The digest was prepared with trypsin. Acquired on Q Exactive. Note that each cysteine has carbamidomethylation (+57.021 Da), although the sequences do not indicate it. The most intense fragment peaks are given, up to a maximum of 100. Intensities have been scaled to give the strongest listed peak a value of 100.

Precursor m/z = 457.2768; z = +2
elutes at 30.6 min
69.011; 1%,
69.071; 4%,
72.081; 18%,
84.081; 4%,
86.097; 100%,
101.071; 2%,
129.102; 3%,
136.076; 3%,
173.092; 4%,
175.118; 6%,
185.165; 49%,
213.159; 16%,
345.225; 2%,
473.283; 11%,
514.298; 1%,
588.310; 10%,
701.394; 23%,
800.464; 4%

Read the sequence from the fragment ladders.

Charge 2+ and m/z 457.2768 put the neutral mass of the precursor at 912.539 Da.

Take water plus a proton (19.018) as the start and read the y series from the C-terminus:
y1 175.118: +156.100 = R
y3 345.225: +170.107 = possibly A + V, or G + L/I (order not shown)
y4 473.283: +128.058 = Q
y5 588.310: +115.027 = D
y6 701.394: +113.084 = L/I
y7 800.464: +99.070 = V
From the last y ion to the intact peptide (MH+): 113.08 = L/I

These steps get as far as LVLDQ(170.107 Da)R, leaving the gaps open. Read L as L or I.

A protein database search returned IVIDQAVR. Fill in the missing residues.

170.107 Da is AV, whose residues add up to 170.106.
Its calculated mass is 912.539 Da, and the precursor gives 912.539.

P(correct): 99%
Fragment matches:
72.081	imm. V
86.097	imm. L/I
101.071	imm. Q
175.118	y(1)
185.165	a(2)
213.159	b(2)
345.225	y(3)
473.283	y(4)
588.310	y(5)
701.394	y(6)
800.464	y(7)